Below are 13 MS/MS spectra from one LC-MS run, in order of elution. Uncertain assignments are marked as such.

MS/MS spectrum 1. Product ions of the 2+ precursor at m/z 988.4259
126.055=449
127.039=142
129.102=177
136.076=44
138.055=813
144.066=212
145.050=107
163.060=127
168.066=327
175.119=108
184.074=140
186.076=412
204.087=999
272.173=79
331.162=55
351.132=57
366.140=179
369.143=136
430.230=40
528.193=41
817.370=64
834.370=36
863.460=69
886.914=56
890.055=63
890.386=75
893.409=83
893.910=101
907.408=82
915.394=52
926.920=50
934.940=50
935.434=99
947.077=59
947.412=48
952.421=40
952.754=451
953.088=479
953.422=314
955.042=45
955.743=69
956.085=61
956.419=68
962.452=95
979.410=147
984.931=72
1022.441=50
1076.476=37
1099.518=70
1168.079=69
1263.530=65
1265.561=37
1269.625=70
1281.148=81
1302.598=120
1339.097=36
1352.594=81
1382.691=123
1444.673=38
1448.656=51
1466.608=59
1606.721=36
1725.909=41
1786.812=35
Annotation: 979.410 -> parent-H2O(2+); 175.119 -> y1; 907.408 -> y8; 1352.594 -> y12; 890.386 -> y8-NH3; 915.394 -> y16-NH3(2+); 1022.441 -> y9; 136.076 -> Imm-Y; 1265.561 -> y11
Best candidate: ETETYSDKDAQTSESER, probability 90%
From protein: Sericin 2 (Ser2, D2WL76); Protein positions: 524-540

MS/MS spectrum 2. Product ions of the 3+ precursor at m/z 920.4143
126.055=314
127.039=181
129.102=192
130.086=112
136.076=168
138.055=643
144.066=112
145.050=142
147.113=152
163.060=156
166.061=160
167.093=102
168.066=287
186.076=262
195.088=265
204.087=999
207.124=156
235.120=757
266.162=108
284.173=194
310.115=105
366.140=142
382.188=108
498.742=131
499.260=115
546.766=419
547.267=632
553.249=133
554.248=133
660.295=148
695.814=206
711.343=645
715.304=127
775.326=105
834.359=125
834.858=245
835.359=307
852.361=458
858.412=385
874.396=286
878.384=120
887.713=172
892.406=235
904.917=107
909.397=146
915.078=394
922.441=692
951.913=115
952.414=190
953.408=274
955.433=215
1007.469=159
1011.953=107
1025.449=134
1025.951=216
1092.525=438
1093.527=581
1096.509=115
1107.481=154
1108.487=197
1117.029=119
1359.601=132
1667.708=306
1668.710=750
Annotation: 711.343 -> y6; 1093.527 -> y9 13C; 852.361 -> b8; 1092.525 -> y9; 546.766 -> y9(2+); 858.412 -> y7; 835.359 -> b16(2+) 13C2; 1667.708 -> b16; 953.408 -> b9; 195.088 -> b2; 834.858 -> b16(2+) 13C; 1108.487 -> b11 13C; 284.173 -> y2; 129.102 -> y1-H2O; 136.076 -> Imm-Y; 1107.481 -> b11; 147.113 -> y1; 554.248 -> b11(2+); 553.249 -> b5; 834.359 -> b16(2+); 499.260 -> y4; 130.086 -> y1-NH3; 382.188 -> int(PHF); 266.162 -> y2-H2O; 1011.953 -> y18(2+); 310.115 -> b3; 167.093 -> a2
Best candidate: GHDSRPSDTPGPNAYDPHFPDNTHK, probability 99%

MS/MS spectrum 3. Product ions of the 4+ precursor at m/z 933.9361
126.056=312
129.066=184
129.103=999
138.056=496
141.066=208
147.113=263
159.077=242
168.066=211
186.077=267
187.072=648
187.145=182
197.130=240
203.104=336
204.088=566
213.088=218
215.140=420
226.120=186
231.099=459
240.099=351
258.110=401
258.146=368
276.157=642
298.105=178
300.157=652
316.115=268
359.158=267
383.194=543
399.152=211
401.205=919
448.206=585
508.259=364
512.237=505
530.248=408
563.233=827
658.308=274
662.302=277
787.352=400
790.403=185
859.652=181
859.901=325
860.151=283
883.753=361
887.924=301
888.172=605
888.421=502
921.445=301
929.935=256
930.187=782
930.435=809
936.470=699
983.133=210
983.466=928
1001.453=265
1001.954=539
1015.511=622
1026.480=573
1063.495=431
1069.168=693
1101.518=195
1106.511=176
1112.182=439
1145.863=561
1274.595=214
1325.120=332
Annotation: 129.103 -> y1-H2O; 401.205 -> b4; 300.157 -> b3; 187.072 -> b2; 276.157 -> y2; 448.206 -> y4; 383.194 -> b4-H2O; 512.237 -> b5-H2O; 530.248 -> b5; 787.352 -> b7; 258.146 -> y2-H2O; 658.308 -> b6; 316.115 -> int(EGE); 359.158 -> int(TEQ); 147.113 -> y1; 159.077 -> a2; 298.105 -> int(EGE-H2O)
Best candidate: ADITEQEGEITSTSAAKPEDVSNDTEPQKVNGDEK, probability 90%
From protein: RCC1-like domain-containing protein (A0A8R2ARB8); Protein positions: 461-495

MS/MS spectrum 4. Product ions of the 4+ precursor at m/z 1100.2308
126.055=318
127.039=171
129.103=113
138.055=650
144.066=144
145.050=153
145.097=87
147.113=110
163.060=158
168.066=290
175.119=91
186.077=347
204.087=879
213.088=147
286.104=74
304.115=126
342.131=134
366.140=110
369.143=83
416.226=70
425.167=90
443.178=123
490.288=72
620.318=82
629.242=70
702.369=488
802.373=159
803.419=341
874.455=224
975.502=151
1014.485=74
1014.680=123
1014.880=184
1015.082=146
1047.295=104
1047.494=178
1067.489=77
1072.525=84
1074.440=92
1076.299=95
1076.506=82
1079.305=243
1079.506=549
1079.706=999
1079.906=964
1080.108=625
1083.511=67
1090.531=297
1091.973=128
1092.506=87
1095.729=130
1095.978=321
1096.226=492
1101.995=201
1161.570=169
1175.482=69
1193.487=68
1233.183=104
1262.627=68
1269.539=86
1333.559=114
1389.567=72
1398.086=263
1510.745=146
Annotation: 1096.226 -> parent-NH3(4+) 13C; 702.369 -> y6; 803.419 -> y7; 1095.978 -> parent-NH3(4+); 1090.531 -> y10; 1398.086 -> b24(2+); 874.455 -> y8; 1161.570 -> y11; 802.373 -> y15(2+); 975.502 -> y9; 342.131 -> int(EPD); 1095.729 -> parent-H2O(4+); 304.115 -> b3; 443.178 -> int(PDET); 1333.559 -> b23(2+); 129.103 -> y1-H2O; 147.113 -> y1; 1072.525 -> y10-H2O; 286.104 -> b3-H2O; 1389.567 -> b24-NH3(2+); 490.288 -> y4; 629.242 -> int(PDETAD); 1175.482 -> b31(3+)
Best candidate: STDINEDDTNKTEDEEDKETNLEEPDETADTATPDTEIK, probability 90%
From protein: Uncharacterized protein (A0A8R2HTL0); Protein positions: 705-743

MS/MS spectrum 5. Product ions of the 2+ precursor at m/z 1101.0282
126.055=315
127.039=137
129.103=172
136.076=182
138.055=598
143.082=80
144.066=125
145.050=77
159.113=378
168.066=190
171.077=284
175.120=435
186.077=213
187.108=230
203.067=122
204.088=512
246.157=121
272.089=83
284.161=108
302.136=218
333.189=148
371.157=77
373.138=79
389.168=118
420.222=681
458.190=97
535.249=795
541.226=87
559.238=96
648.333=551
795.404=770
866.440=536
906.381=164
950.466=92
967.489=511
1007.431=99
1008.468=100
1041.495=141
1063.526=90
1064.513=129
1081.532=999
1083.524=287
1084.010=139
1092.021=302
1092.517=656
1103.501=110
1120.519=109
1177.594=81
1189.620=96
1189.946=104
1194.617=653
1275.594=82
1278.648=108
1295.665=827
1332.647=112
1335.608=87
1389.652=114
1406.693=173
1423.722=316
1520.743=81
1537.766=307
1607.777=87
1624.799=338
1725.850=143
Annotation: 1081.532 -> y10; 1295.665 -> y12; 535.249 -> y5; 795.404 -> y7; 420.222 -> y4; 1092.517 -> parent-NH3(2+); 1194.617 -> y11; 648.333 -> y6; 866.440 -> y8; 967.489 -> y9; 175.120 -> y1; 159.113 -> a2; 1624.799 -> y15; 1423.722 -> y13; 1537.766 -> y14; 1092.021 -> parent-H2O(2+); 187.108 -> b2; 302.136 -> b3; 1406.693 -> y13-NH3; 906.381 -> b9; 333.189 -> y3; 1725.850 -> y16; 1064.513 -> y10-NH3; 203.067 -> int(DS); 246.157 -> y2; 389.168 -> b4; 1120.519 -> b11; 1278.648 -> y12-NH3; 1007.431 -> b10; 458.190 -> b5-H2O; 559.238 -> b6-H2O; 950.466 -> y18(2+); 1063.526 -> y10-H2O; 1607.777 -> y15-NH3; 1335.608 -> b13; 1177.594 -> y11-NH3; 1520.743 -> y14-NH3; 371.157 -> b4-H2O
Best candidate: SVDSSTSNQTLNTAFIDSSAR, probability 99%

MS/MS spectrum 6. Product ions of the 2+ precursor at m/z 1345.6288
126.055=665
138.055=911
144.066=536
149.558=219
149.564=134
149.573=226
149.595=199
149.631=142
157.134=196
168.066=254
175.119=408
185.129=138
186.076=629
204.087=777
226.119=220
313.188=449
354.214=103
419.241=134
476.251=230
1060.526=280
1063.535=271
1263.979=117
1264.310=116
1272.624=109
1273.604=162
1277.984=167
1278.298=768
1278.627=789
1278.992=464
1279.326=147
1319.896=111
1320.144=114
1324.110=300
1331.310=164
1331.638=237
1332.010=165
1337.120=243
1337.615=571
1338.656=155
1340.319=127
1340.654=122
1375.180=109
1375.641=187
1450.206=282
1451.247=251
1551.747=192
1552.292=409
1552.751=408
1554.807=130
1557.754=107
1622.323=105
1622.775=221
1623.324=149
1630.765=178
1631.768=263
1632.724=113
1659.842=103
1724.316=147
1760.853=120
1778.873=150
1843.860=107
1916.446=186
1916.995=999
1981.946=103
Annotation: 1337.615 -> parent-NH3(2+) 13C; 175.119 -> y1; 1060.526 -> b9; 1337.120 -> parent-NH3(2+)
Best candidate: FTPFAQRPDYYNLHTEENYER, probability 60%; or SKPEMMYEHRQC[+57.0215]LNHRFSSPR, probability 10%; or other, probability 30%

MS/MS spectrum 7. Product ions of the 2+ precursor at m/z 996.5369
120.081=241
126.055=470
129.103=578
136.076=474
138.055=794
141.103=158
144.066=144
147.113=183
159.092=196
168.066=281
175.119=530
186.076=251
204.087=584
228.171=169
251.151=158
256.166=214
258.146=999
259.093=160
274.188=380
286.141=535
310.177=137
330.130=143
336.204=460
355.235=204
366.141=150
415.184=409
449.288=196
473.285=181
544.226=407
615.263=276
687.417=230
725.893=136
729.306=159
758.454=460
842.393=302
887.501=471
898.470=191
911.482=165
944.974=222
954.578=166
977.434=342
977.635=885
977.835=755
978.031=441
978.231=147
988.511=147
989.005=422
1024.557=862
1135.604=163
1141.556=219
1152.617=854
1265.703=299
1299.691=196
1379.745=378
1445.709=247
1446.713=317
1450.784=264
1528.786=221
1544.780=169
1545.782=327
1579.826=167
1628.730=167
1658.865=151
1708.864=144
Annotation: 175.119 -> y1; 336.204 -> b3; 274.188 -> y2; 449.288 -> b4
Best candidate: VVHLVNSIQNADIAEDVR, probability 60%; or other, probability 40%

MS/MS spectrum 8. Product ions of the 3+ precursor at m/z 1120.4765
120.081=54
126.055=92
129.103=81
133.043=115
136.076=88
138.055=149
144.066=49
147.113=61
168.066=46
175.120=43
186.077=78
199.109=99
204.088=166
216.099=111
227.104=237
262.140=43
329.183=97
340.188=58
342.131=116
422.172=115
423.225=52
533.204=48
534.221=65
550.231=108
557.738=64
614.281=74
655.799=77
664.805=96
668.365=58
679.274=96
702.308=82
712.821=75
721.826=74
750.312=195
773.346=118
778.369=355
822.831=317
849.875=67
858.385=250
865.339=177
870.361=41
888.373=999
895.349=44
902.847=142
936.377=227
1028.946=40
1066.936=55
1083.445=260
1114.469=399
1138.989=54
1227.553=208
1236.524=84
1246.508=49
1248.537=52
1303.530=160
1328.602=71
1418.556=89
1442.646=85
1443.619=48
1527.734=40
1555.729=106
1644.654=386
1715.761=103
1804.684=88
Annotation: 888.373 -> b8; 1114.469 -> b10; 1644.654 -> y14; 778.369 -> b14(2+); 822.831 -> y14(2+); 1083.445 -> y9; 858.385 -> b15(2+); 227.104 -> int(PE); 936.377 -> y8; 1227.553 -> b11; 750.312 -> y6; 865.339 -> y7; 1303.530 -> y11; 902.847 -> y15(2+); 773.346 -> b7; 342.131 -> int(DPE); 133.043 -> Imm-C(cam); 422.172 -> y3; 216.099 -> int(TN); 550.231 -> y4; 1555.729 -> b14; 1715.761 -> b15; 199.109 -> int(PE-CO); 329.183 -> int(ITN); 679.274 -> y5; 664.805 -> b12(2+); 1418.556 -> y12; 1804.684 -> y15; 136.076 -> Imm-Y; 1442.646 -> b13; 1236.524 -> y21(2+); 702.308 -> b6; 129.103 -> y1-H2O; 655.799 -> b12-H2O(2+); 712.821 -> b13-H2O(2+); 614.281 -> b11(2+); 721.826 -> b13(2+); 1328.602 -> b12; 849.875 -> b15-NH3(2+); 557.738 -> b10(2+); 147.113 -> y1; 340.188 -> int(PEI); 668.365 -> int(PEITNL); 1066.936 -> y18(2+); 120.081 -> Imm-F; 1138.989 -> b20(2+); 1246.508 -> y10; 533.204 -> y4-NH3; 262.140 -> y2; 870.361 -> b8-H2O; 1028.946 -> b18(2+); 1527.734 -> a14
Best candidate: AREESEADPEITNLC[+57.0215]PEDGYFADAEQC[+57.0215]DK, probability 99%
From protein: Chitin-binding type-2 domain-containing protein (A0A8R2ARX6); Protein positions: 36-64

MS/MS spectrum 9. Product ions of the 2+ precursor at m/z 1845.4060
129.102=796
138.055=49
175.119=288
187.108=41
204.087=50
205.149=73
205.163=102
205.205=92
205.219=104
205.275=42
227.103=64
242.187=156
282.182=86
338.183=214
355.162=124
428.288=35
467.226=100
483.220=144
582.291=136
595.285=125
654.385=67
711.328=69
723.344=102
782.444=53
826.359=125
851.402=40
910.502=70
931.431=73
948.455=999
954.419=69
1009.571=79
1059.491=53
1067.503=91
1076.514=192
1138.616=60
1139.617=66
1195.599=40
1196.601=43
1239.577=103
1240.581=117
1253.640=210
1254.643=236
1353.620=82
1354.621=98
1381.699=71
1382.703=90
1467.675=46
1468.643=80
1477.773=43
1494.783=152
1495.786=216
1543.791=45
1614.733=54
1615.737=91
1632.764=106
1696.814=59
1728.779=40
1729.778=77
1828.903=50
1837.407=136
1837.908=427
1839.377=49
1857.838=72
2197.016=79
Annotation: 948.455 -> y7; 175.119 -> y1; 1254.643 -> b11 13C; 1495.786 -> b13 13C; 338.183 -> y2; 1253.640 -> b11; 1076.514 -> y8; 242.187 -> int(LK); 1494.783 -> b13; 483.220 -> int(PEQQ); 582.291 -> int(PEQQV); 595.285 -> y4; 355.162 -> int(PEQ); 1240.581 -> y9 13C; 1239.577 -> y9; 723.344 -> y5; 467.226 -> y3; 1354.621 -> y10 13C; 1615.737 -> y12 13C; 1382.703 -> b12 13C; 282.182 -> b3-H2O; 1353.620 -> y10; 1009.571 -> b9; 1729.778 -> y13 13C; 931.431 -> y7-NH3; 1381.699 -> b12; 910.502 -> b8; 711.328 -> int(PEQQVE); 654.385 -> b6; 1139.617 -> b10 13C; 227.103 -> int(PE); 1138.616 -> b10; 1614.733 -> y12; 1059.491 -> y8-NH3; 782.444 -> b7; 1467.675 -> y11; 187.108 -> b2; 1728.779 -> y13; 851.402 -> y6; 428.288 -> b4
Best candidate: VSLKPEQQVEDQLPLEQNFNNYQPQQQEYR, probability 99%
From protein: Putative cuticle protein (BmorCPR34, C0H6M6); Protein positions: 22-51

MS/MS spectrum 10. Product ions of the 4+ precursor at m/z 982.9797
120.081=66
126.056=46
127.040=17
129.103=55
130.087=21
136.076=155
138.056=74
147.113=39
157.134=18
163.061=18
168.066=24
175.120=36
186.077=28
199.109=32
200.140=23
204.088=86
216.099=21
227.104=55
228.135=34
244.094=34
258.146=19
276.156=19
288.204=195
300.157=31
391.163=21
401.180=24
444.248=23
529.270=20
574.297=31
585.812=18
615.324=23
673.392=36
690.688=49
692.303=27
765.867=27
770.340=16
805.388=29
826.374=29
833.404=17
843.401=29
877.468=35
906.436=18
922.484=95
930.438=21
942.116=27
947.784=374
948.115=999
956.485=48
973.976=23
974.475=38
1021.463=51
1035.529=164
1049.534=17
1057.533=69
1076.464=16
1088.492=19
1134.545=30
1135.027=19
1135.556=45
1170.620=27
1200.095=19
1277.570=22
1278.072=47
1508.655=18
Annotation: 1035.529 -> y19(2+); 922.484 -> y17(2+); 120.081 -> Imm-F; 129.103 -> y1-H2O; 690.688 -> y19(3+); 147.113 -> y1; 673.392 -> y6; 244.094 -> b2; 615.324 -> y17(3+); 391.163 -> b3; 130.087 -> y1-NH3; 216.099 -> a2; 1200.095 -> y22(2+); 1076.464 -> b10
Best candidate: NEFGESNANLNLNIEAEPEPEGEGPTFVEKPTIQSK, probability 45%; or NEFGESNANINLNIEAEPEPEGEGPTFVEKPTIQSK, probability 45%

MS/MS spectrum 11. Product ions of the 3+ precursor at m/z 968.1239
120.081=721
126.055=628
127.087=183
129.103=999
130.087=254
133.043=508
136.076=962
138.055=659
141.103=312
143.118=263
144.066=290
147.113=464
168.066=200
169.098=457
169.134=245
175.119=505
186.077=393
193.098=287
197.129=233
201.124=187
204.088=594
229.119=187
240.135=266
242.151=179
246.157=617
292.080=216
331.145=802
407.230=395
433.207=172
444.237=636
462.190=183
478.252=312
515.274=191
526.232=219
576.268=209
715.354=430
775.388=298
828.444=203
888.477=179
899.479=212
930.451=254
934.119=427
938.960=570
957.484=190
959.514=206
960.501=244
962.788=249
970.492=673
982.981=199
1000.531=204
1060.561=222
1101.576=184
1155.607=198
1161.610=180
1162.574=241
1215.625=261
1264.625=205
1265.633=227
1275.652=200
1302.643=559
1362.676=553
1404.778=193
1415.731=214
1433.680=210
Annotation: 129.103 -> y1-H2O; 147.113 -> y1; 478.252 -> y4; 130.087 -> y1-NH3; 1265.633 -> y11 13C; 526.232 -> b9(2+); 1264.625 -> y11
Best candidate: QQHDSNVNQVVEMETQDVETITTEK, probability 60%; or other, probability 40%

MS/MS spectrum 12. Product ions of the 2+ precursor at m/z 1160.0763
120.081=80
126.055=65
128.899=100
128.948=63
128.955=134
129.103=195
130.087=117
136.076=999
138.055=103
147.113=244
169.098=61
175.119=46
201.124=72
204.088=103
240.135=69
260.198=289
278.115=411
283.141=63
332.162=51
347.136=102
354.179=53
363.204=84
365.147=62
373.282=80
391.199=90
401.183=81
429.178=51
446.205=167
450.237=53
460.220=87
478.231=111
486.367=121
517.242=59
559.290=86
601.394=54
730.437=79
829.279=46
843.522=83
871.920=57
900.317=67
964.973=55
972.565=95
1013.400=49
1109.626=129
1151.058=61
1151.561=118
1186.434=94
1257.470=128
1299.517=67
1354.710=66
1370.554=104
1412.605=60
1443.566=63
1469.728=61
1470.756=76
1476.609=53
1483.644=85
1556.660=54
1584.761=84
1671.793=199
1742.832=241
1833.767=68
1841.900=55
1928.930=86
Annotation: 136.076 -> Imm-Y; 278.115 -> b3; 260.198 -> y2; 147.113 -> y1; 1742.832 -> y15; 1671.793 -> y14; 129.103 -> y1-H2O; 1109.626 -> y9; 486.367 -> y4; 1151.561 -> parent-NH3(2+); 130.087 -> y1-NH3; 478.231 -> b5; 972.565 -> y8; 391.199 -> b4; 460.220 -> b5-H2O; 559.290 -> b6-H2O; 1928.930 -> y17; 1584.761 -> y13; 363.204 -> a4; 843.522 -> y7; 373.282 -> y3; 730.437 -> y6; 201.124 -> int(LS); 1833.767 -> b17; 1354.710 -> y11; 1469.728 -> y12; 1151.058 -> parent-H2O(2+); 871.920 -> y15(2+); 964.973 -> y17(2+); 1841.900 -> y16; 601.394 -> y5; 450.237 -> a5; 1476.609 -> b14
Best candidate: GGYLSVASDDNMHEIEDLIIK, probability 99%
From protein: Glucose-methanol-choline oxidoreductase N-terminal domain-containing protein (101741674, A0A8R2R0S0); Protein positions: 200-220

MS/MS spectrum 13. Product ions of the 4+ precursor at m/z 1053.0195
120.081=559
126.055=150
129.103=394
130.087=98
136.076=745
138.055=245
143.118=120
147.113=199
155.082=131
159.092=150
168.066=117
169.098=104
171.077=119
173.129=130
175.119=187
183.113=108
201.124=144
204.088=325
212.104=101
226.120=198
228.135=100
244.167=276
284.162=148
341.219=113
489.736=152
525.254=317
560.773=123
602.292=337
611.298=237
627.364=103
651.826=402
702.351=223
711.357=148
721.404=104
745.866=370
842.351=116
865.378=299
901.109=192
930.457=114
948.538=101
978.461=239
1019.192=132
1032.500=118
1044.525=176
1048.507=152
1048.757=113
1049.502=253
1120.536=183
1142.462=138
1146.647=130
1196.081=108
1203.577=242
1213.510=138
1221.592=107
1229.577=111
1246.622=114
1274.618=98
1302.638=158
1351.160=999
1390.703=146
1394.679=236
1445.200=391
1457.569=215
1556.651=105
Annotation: 1351.160 -> y25(2+); 136.076 -> Imm-Y; 120.081 -> Imm-F; 129.103 -> y1-H2O; 1445.200 -> y27(2+); 865.378 -> b8; 244.167 -> y2; 1049.502 -> b10; 1203.577 -> b12-H2O; 978.461 -> b9; 1394.679 -> y26(2+); 147.113 -> y1; 901.109 -> y25(3+); 1120.536 -> b11; 1302.638 -> y24(2+); 1048.507 -> parent-H2O(4+); 1390.703 -> y12; 201.124 -> int(TV); 155.082 -> int(PG); 173.129 -> int(TV-CO); 1146.647 -> y10; 1048.757 -> parent-NH3(4+); 183.113 -> int(TV-H2O); 1196.081 -> y21(2+); 1221.592 -> b12; 627.364 -> y5; 212.104 -> int(PGG); 130.087 -> y1-NH3
Best candidate: M[+15.9949]PGITSFDLAATVTSPGGVSEDAEIQEVEDGLYSVHFVPK, probability 85%; or other, probability 15%

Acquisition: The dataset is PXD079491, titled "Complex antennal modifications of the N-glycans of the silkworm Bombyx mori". The sample comes from Bombyx mori. Sample conditions: extract: HILIC glycopeptide enrichment, trypsin in-solution digest. Enzyme: trypsin. Setup: Q Exactive HF, HCD.